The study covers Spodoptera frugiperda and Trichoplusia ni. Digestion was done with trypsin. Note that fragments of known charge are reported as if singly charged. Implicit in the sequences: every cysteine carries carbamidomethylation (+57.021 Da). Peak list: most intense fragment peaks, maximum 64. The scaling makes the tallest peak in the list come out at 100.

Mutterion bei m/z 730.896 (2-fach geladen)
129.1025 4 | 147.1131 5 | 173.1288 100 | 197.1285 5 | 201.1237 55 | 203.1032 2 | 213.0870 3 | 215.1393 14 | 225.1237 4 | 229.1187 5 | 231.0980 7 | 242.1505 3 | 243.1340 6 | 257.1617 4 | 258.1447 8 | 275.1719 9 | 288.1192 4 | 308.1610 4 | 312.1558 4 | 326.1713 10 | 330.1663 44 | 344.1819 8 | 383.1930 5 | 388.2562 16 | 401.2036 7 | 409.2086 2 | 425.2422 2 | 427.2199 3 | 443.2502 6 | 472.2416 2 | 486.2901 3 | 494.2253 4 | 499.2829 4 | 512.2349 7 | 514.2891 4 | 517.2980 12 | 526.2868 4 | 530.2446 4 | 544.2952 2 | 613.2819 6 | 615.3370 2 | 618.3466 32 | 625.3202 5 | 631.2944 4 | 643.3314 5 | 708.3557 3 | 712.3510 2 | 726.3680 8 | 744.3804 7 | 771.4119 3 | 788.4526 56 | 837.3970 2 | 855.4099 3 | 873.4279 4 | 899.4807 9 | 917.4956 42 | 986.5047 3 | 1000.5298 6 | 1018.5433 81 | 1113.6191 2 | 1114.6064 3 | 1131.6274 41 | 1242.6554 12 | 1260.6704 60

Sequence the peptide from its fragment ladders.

The precursor at m/z 730.896 with charge 2+ has a neutral mass of 1459.777 Da.

y series, C-terminal residue first, counted from water plus a proton (19.018):
y1 147.1131: +128.0953 = K
y2 275.1719: +128.0588 = Q
y3 388.2562: +113.0843 = L/I
y4 517.2980: +129.0418 = E
y5 618.3466: +101.0486 = T
y7 788.4526: +170.1060 = a gap that fits A + V, or G + L/I (order open)
y8 917.4956: +129.0430 = E
y9 1018.5433: +101.0477 = T
y10 1131.6274: +113.0841 = L/I
y11 1260.6704: +129.0430 = E
Whole peptide (MH+) minus the last y ion: 200.11 = a gap that fits L/I + S, or T + V (order open)

Take a proton (1.007) as the start and read the b series from the N-terminus:
b2 201.1237: +200.1164 = a gap that fits L/I + S, or T + V (order open)
b3 330.1663: +129.0426 = E
b4 443.2502: +113.0839 = L/I
b5 544.2952: +101.0450 = T

From these steps alone: <200.1164>ELTE<170.1060>TELQK. L stands for leucine or isoleucine, which have the same mass.

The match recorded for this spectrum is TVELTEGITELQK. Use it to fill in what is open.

TV weighs 200.116, for the gap of 200.1164.
GI weighs 170.106, for the gap of 170.1060.
Its calculated mass is 1459.777 Da, and the precursor gives 1459.777.

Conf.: confident
Annotation: 129.10 is y1-H2O, 147.11 is y1, 173.13 is a2, 197.13 is internal-LT-H2O, 201.12 is b2, 203.10 is internal-TE-CO, 213.09 is internal-TE-H2O, 215.14 is internal-LT, 225.12 is internal-EL-H2O, 229.12 is internal-VE, 231.10 is internal-TE, 242.15 is internal-LQ, 243.13 is internal-EL, 257.16 is y2-H2O, 258.14 is y2-NH3, 275.17 is y2, 288.12 is internal-TEG, 312.16 is b3-H2O, 326.17 is internal-ELT-H2O, 330.17 is b3, 344.18 is internal-ELT, 388.26 is y3, 401.20 is internal-LTEG, 425.24 is b4-H2O, 443.25 is b4, 472.24 is internal-TELQ, 499.28 is y4-H2O, 517.30 is y4, 526.29 is b5-H2O, 544.30 is b5, 618.35 is y5, 712.35 is b7-H2O, 788.45 is y7, 899.48 is y8-H2O, 917.50 is y8, 1000.53 is y9-H2O, 1018.54 is y9, 1113.62 is y10-H2O, 1114.61 is y10-NH3, 1131.63 is y10, 1242.66 is y11-H2O, 1260.67 is y11